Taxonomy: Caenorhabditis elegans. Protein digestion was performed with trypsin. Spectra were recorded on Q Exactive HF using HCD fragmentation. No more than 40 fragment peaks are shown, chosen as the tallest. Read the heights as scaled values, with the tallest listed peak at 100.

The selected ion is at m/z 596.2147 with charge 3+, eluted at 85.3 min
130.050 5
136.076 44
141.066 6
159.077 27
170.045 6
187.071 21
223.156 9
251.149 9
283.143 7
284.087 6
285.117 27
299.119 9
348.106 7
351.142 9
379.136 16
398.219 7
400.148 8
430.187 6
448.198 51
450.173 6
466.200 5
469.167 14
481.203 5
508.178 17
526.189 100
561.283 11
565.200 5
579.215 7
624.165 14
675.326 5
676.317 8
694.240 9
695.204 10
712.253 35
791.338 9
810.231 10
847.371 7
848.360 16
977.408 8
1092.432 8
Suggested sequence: unassigned
Neutral mass: 1785.622 Da